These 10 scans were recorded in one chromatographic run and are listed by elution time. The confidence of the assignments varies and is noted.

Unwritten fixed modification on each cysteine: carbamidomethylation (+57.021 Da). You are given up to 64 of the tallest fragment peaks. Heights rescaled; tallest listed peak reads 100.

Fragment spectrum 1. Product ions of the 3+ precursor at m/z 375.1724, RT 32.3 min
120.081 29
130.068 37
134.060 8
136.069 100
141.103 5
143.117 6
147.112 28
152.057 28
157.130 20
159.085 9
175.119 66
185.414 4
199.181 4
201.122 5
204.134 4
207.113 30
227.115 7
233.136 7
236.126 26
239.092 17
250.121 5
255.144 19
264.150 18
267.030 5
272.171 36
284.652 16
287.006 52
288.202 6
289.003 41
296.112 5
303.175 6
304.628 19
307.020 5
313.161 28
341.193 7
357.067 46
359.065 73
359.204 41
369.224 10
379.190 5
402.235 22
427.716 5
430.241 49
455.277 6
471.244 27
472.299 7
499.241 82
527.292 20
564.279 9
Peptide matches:
1. SRS(+79.97)WPASPR (likely)
2. S(+79.97)RSWPASPR (long shot)
The peaks do not settle the modification site.
Protein's organism: Homo sapiens | Neutral mass: 1122.495 Da
What each peak is (top candidate):
175.12 y1
207.11 y4-NH3²⁺
227.12 b2-NH3
250.12 b4-H3PO4²⁺
255.14 y2-NH3
264.15 y5²⁺
272.17 y2
313.16 b3-H3PO4
341.19 y3-H2O
359.20 y3
430.24 y4
499.24 b4-H3PO4
527.29 y5

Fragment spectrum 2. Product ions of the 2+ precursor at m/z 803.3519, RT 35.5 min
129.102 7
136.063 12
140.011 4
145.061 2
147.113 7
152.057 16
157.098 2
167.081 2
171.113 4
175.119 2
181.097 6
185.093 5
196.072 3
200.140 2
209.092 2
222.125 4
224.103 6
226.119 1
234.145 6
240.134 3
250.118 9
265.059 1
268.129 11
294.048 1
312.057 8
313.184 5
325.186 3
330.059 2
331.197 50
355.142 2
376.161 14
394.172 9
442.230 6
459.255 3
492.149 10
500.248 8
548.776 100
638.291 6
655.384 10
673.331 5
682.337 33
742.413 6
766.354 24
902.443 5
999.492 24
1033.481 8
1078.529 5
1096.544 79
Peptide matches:
1. GSS(+79.97)PTPPCSPVQPSK (near certain)
Elemental formula: C64H105N18O26PS | Monoisotopic mass: 1604.6906 Da | Protein's organism: Homo sapiens | Neutral mass: 1604.689 Da
What each peak is:
129.10 y1-H2O
145.06 b2
147.11 y1
157.10 int(SP-CO)
167.08 int(SP-H2O)
185.09 int(SP)
226.12 int(QP)
234.15 y2
265.06 int(S(+79.97)P)
294.05 b3-H2O
312.06 b3
313.18 y3-H2O
325.19 int(PVQ)
331.20 y3
355.14 int(PPC)
442.23 y4-NH3
459.26 y4
492.15 b5-H2O
500.25 y9²⁺
548.78 y10²⁺
638.29 int(PPCSPV)
682.34 y13-H3PO4²⁺
742.41 y7
902.44 y8
999.49 y9
1078.53 y10-H2O
1096.54 y10

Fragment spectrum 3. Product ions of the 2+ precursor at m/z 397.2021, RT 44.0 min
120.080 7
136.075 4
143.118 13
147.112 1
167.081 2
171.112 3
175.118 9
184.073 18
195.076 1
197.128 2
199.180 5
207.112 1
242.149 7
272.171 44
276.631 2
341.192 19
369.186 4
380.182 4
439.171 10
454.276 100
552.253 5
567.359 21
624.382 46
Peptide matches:
1. GLALS(+79.97)PR (near certain)
Elemental formula: C31H57N10O12P | Monoisotopic mass: 792.3895 Da | Neutral mass: 792.390 Da
What each peak is:
143.12 a2
171.11 b2
175.12 y1
242.15 b3
272.17 y2
276.63 y4²⁺
341.19 y3-H3PO4
439.17 y3
454.28 y4-H3PO4
552.25 y4

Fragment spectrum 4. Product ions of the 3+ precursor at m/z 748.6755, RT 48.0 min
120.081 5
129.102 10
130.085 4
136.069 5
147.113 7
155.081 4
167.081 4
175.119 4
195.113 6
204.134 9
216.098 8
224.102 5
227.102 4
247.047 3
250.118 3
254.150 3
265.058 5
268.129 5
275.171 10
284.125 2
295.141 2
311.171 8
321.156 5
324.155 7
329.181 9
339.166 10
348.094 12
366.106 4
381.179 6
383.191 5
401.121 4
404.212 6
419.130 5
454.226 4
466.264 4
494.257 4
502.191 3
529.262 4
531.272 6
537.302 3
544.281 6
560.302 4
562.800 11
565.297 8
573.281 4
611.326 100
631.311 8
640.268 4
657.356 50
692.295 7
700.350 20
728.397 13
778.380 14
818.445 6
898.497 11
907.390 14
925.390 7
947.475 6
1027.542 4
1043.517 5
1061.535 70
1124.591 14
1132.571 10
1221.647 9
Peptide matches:
1. SQGGGDGVS(+79.97)PTPPEGLAPGVEAGK (very likely)
2. SQGGGDGVSPT(+79.97)PPEGLAPGVEAGK (long shot)
The peaks do not settle the modification site.
Elemental formula: C91H147N26O38P | Monoisotopic mass: 2243.0107 Da | Protein's organism: Homo sapiens | Neutral mass: 2243.005 Da
What each peak is (top candidate):
129.10 y1-H2O
130.09 y1-NH3
147.11 y1
155.08 int(PG)
195.11 int(PP)
204.13 y2
216.10 b2
227.10 int(PE)
247.05 int(S(+79.97)P-H2O)
254.15 int(PGV)
265.06 int(S(+79.97)P)
275.17 y3
284.13 int(PEG)
324.16 int(PPE)
329.18 y7²⁺
348.09 int(S(+79.97)PT-H2O)
366.11 int(S(+79.97)PT)
381.18 int(PPEG)
383.19 int(PGVE)
404.21 y4
454.23 int(PGVEA)
494.26 int(PPEGL)
502.19 b6
560.30 y6
562.80 y12²⁺
565.30 int(PPEGLA)
611.33 y13²⁺
640.27 b8-H2O
657.36 y7
728.40 y8
898.50 y10
1027.54 y11
1124.59 y12
1221.65 y13

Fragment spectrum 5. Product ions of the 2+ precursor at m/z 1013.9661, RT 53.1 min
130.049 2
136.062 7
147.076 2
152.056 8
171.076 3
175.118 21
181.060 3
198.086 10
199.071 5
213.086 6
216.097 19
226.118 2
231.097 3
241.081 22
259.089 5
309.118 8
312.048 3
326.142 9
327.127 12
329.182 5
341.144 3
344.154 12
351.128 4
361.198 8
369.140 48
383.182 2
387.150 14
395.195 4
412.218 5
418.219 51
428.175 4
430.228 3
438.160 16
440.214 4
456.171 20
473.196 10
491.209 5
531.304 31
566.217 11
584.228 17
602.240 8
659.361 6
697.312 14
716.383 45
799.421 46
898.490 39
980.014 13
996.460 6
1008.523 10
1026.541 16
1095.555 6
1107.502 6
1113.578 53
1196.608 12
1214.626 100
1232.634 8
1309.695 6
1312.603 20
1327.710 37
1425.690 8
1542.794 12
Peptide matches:
1. EEQSQITSQVT(+79.97)GQIGWR (near certain)
Elemental formula: C82H132N25O33P | Monoisotopic mass: 2025.9157 Da | Protein's organism: Homo sapiens | Neutral mass: 2025.918 Da
What each peak is:
175.12 y1
198.09 int(QS-H2O)
216.10 int(QS)
231.10 a2
241.08 b2-H2O
259.09 b2
329.18 int(SQI)
344.15 int(QSQ)
361.20 y2
369.14 b3-H2O
387.15 b3
418.22 y3
430.23 int(SQIT)
456.17 b4-H2O
473.20 int(EQSQ)
531.30 y4
584.23 b5-H2O
602.24 b5
659.36 y5
697.31 b6-H2O
716.38 y6
799.42 y7-H3PO4
898.49 y8-H3PO4
996.46 y8
1026.54 y9-H3PO4
1107.50 y9-NH3
1113.58 y10-H3PO4
1214.63 y11-H3PO4
1312.60 y11
1327.71 y12-H3PO4
1425.69 y12
1542.79 y14-H3PO4

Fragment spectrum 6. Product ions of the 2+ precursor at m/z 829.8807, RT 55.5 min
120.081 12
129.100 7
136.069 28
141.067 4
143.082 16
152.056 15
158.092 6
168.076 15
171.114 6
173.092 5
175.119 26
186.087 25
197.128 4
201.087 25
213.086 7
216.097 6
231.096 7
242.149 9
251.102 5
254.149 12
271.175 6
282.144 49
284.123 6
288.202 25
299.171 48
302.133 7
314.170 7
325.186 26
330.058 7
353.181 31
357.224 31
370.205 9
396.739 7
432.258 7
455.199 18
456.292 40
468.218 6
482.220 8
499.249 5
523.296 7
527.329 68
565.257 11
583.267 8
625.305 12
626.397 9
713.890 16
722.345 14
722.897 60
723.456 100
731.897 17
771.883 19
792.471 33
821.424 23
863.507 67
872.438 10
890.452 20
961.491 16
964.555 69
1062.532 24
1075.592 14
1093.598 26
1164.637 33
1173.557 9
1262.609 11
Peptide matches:
1. QGLAETAS(+79.97)PVAVS(+79.97)LR (near certain)
Elemental formula: C64H113N19O28P2 | Monoisotopic mass: 1657.7478 Da | Protein's organism: Homo sapiens | Neutral mass: 1657.747 Da
What each peak is:
158.09 a2
168.08 b2-H2O
173.09 int(TA)
175.12 y1
186.09 b2
197.13 int(PV)
201.09 int(AE)
213.09 int(ET-H2O)
231.10 int(ET)
242.15 int(GLA)
271.18 a3
282.14 b3-NH3
284.12 int(AET-H2O)
288.20 y2
299.17 b3
302.13 int(AET)
314.17 int(LAE)
353.18 b4-NH3
357.22 y3-H3PO4
370.21 b4
455.20 y3
456.29 y4-H3PO4
482.22 b5-NH3
499.25 b5
527.33 y5-H3PO4
583.27 b6-NH3
625.31 y5
626.40 y6-H3PO4
723.46 y7-H3PO4
821.42 y7
890.45 y8-H3PO4
961.49 y9-H3PO4
1062.53 y10-H3PO4
1262.61 y12-H3PO4

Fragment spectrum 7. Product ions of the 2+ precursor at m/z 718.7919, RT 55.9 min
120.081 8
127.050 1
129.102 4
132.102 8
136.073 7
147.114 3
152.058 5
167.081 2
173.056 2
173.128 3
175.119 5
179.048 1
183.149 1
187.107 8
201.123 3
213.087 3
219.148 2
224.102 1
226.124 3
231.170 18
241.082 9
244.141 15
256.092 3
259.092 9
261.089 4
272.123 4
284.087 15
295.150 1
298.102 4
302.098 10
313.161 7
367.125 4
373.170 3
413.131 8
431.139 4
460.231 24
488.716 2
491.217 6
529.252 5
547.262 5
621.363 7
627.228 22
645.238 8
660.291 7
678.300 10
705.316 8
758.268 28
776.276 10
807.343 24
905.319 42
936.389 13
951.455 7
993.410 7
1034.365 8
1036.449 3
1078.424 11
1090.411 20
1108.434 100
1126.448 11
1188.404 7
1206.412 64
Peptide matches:
1. RSS(+79.97)FSMEEGDVL (likely)
2. RS(+79.97)SFSMEEGDVL (long shot)
The peaks do not settle the modification site.
Protein's organism: Homo sapiens | Neutral mass: 1435.569 Da
What each peak is (top candidate):
120.08 immonium F
132.10 y1
173.06 int(GD)
231.17 y2
241.08 int(EE-H2O)
244.14 b2
259.09 int(EE)
261.09 int(ME)
272.12 int(GDV)
284.09 int(EGD-H2O)
302.10 int(EGD)
313.16 b3-H3PO4
431.14 int(EEGD)
460.23 b4-H3PO4
547.26 b5-H3PO4
627.23 b5-H2O
645.24 b5
678.30 b6-H3PO4
758.27 b6-H2O
776.28 b6
807.34 b7-H3PO4
905.32 b7
936.39 b8-H3PO4
993.41 b9-H3PO4
1034.37 b8
1108.43 b10-H3PO4
1188.40 b10-H2O
1206.41 b10

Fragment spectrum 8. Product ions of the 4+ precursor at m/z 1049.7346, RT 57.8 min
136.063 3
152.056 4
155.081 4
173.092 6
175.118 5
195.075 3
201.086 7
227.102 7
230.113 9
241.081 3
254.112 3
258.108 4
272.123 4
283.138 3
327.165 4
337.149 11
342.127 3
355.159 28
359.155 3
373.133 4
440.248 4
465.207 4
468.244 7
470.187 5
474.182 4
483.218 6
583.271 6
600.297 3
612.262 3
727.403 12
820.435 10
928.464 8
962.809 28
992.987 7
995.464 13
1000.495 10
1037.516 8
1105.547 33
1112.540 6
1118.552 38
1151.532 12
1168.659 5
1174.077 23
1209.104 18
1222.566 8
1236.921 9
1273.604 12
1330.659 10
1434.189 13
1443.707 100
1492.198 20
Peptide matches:
1. EAATQEDPEQLPELEAHGVS(+79.97)ESEGEERPVAEEEILLR (very likely)
Elemental formula: C173H276N47O72P | Monoisotopic mass: 4194.9118 Da | Protein's organism: Homo sapiens | Neutral mass: 4194.909 Da
What each peak is:
173.09 a2
175.12 y1
201.09 b2
227.10 int(PE)
230.11 int(TQ)
254.11 b3-H2O
258.11 int(QE)
272.12 b3
342.13 int(EDP)
355.16 b4-H2O
359.16 int(TQE)
373.13 int(QED)
468.24 int(PEQL)
470.19 int(QEDP)
474.18 int(TQED)
483.22 b5-H2O
612.26 b6-H2O
727.40 y12²⁺
820.44 y14²⁺
928.46 y16²⁺
992.99 y17²⁺
995.46 y26³⁺
1105.55 y20-H3PO4²⁺
1168.66 y10
1174.08 y21-H3PO4²⁺
1330.66 y24-H3PO4²⁺
1443.71 y26-H3PO4²⁺

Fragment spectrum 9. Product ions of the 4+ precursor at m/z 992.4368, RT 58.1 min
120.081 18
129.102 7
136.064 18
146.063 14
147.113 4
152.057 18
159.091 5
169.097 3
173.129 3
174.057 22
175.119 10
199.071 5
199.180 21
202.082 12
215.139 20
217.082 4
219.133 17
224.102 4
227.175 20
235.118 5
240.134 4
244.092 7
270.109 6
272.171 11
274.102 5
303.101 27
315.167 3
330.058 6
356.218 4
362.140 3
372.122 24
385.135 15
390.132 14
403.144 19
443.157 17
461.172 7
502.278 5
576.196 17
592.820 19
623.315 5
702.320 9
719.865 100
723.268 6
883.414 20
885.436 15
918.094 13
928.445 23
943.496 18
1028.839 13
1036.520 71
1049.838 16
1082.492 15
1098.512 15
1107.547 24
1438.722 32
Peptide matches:
1. (+42.01)-MESADFYEAEPRPPM(+15.99)SSHLQS(+79.97)PPHAPSSAAFGFPR (likely)
2. (+42.01)-MESADFYEAEPRPPM(+15.99)SS(+79.97)HLQSPPHAPSSAAFGFPR (long shot)
3. (+42.01)-MESADFYEAEPRPPM(+15.99)S(+79.97)SHLQSPPHAPSSAAFGFPR (long shot)
4. (+42.01)-MESADFY(+79.97)EAEPRPPM(+15.99)SSHLQSPPHAPSSAAFGFPR (long shot)
The peaks do not settle the modification site.
Protein's organism: Homo sapiens | Neutral mass: 3965.718 Da
What each peak is (top candidate):
120.08 immonium F
146.06 a1
169.10 int(AP)
174.06 b1
175.12 y1
199.07 int(ES-H2O)
217.08 int(ES)
235.12 int(PH)
272.17 y2
274.10 int(SAD)
303.10 b2
362.14 a3
372.12 b3-H2O
390.13 b3
403.14 int(ESAD)
443.16 b4-H2O
461.17 b4
576.20 b5
719.87 y14²⁺
723.27 b6
918.09 y25³⁺
1036.52 y10
1107.55 y11
1438.72 y14

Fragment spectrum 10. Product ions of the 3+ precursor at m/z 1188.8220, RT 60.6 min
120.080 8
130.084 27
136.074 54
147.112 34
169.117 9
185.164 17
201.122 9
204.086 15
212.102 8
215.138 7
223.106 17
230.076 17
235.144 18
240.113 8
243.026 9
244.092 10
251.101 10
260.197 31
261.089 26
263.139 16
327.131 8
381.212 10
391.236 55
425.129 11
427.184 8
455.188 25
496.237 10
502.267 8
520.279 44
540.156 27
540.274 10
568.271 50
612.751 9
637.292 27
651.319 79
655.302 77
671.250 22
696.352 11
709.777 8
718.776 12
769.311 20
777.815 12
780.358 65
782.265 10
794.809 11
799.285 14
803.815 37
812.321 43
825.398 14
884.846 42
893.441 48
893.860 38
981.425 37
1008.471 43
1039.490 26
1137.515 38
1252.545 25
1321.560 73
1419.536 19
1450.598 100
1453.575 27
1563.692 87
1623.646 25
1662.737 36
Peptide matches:
1. STEHLSPNDNENDTSYVIES(+79.97)DEDLEMEMLK (near certain)
Elemental formula: C143H223N36O64PS2 | Monoisotopic mass: 3563.4481 Da | Protein's organism: Homo sapiens | Neutral mass: 3563.444 Da
What each peak is:
130.08 y1-NH3
136.07 immonium Y
147.11 y1
201.12 int(LS)
212.10 int(PN)
223.11 int(SY-CO)
230.08 int(ND)
235.14 int(YV-CO)
244.09 int(NE)
251.10 int(SY)
260.20 y2
261.09 int(EM)
263.14 int(YV)
327.13 int(PND)
391.24 y3
455.19 b4
502.27 y4-H2O
520.28 y4
540.27 a5
568.27 b5
612.75 b11²⁺
637.29 b6-H2O
651.32 y5
655.30 b6
718.78 b13-NH3²⁺
769.31 b14-NH3²⁺
777.82 b14²⁺
780.36 y6
812.32 b15-H2O²⁺
893.44 y7
893.86 b16-H2O²⁺
981.43 b9
1008.47 y8
1137.52 y9
1252.55 y10
1321.56 y11-H3PO4
1419.54 y11
1450.60 y12-H3PO4
1453.58 b13
1563.69 y13-H3PO4
1623.65 b15-H2O

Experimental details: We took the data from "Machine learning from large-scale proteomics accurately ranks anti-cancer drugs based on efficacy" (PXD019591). The sample under study is from Homo sapiens. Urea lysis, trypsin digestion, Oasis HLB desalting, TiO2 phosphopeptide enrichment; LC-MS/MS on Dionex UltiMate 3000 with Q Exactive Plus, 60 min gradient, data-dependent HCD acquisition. Sample conditions: material: cancer cell line. For digestion, trypsin was used. The spectra were recorded on Q Exactive Plus.